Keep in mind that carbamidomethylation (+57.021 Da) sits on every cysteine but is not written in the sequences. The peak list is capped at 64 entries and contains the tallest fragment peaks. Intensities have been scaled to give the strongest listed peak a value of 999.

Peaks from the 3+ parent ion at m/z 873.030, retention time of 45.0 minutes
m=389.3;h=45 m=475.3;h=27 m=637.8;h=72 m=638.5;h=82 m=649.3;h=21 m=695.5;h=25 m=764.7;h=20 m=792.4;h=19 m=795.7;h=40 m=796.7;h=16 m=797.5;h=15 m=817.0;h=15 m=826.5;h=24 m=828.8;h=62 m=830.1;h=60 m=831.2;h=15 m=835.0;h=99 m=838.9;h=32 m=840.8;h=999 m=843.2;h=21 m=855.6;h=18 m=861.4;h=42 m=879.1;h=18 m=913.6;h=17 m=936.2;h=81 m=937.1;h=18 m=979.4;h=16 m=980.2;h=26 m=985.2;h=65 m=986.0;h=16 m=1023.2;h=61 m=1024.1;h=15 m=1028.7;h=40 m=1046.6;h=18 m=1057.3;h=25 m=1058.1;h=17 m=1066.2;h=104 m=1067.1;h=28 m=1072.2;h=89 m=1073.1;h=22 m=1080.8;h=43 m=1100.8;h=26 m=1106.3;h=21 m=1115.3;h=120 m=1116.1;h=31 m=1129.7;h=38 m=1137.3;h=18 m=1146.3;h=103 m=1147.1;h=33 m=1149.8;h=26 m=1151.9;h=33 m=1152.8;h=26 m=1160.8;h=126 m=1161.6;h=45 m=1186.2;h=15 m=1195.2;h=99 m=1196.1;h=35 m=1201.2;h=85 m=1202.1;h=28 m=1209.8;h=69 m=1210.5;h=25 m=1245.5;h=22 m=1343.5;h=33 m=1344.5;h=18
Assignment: AKCDSSPDS[+79.9663]AEDVRKVCQDCPL, 90%
Modified residues: phosphorylation on S9 | Elemental formula: C100H166N31O43PS3 | Share of listed intensity explained: 63% | Bond coverage: 10 of 21 | Source protein: Alpha-2-HS-glycoprotein (AHSG, P02765)
Ion assignments:
m=389.3;h=45(y3) m=475.3;h=27(b4) m=637.8;h=72(n/a) m=638.5;h=82(n/a) m=649.3;h=21(b6) m=695.5;h=25(y11^2+) m=764.7;h=20(n/a) m=792.4;h=19(n/a) m=795.7;h=40(y13^2+) m=796.7;h=16(n/a) m=797.5;h=15(n/a) m=817.0;h=15(n/a) m=826.5;h=24(n/a) m=828.8;h=62(n/a) m=830.1;h=60(y14-H3PO4^2+) m=831.2;h=15(n/a) m=835.0;h=99(n/a) m=838.9;h=32(n/a) m=840.8;h=999(precursor-H3PO4^3+) m=843.2;h=21(n/a) m=855.6;h=18(n/a) m=861.4;h=42(b8) m=879.1;h=18(n/a) m=913.6;h=17(n/a) m=936.2;h=81(y16-H3PO4^2+ or y15^2+) m=937.1;h=18(n/a) m=979.4;h=16(n/a) m=980.2;h=26(n/a) m=985.2;h=65(n/a) m=986.0;h=16(n/a) m=1023.2;h=61(y18-H3PO4^2+) m=1024.1;h=15(n/a) m=1028.7;h=40(n/a) m=1046.6;h=18(n/a) m=1057.3;h=25(n/a) m=1058.1;h=17(n/a) m=1066.2;h=104(b19-H3PO4^2+) m=1067.1;h=28(n/a) m=1072.2;h=89(y18^2+) m=1073.1;h=22(n/a) m=1080.8;h=43(y19-H3PO4^2+) m=1100.8;h=26(n/a) m=1106.3;h=21(n/a) m=1115.3;h=120(b19^2+) m=1116.1;h=31(n/a) m=1129.7;h=38(y19^2+) m=1137.3;h=18(n/a) m=1146.3;h=103(b20-H3PO4^2+) m=1147.1;h=33(n/a) m=1149.8;h=26(n/a) m=1151.9;h=33(n/a) m=1152.8;h=26(n/a) m=1160.8;h=126(y20-H3PO4^2+) m=1161.6;h=45(n/a) m=1186.2;h=15(n/a) m=1195.2;h=99(b20^2+) m=1196.1;h=35(n/a) m=1201.2;h=85(n/a) m=1202.1;h=28(n/a) m=1209.8;h=69(y20^2+) m=1210.5;h=25(n/a) m=1245.5;h=22(b12-H3PO4) m=1343.5;h=33(b12) m=1344.5;h=18(n/a)

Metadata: Sample species: Homo sapiens. The sample: method: Orbitrap Fusion Lumos, chymotrypsin digest, CID. The digest was prepared with chymotrypsin. Fragmentation mode: CID. Fragment m/z values are accurate only to about 0.5.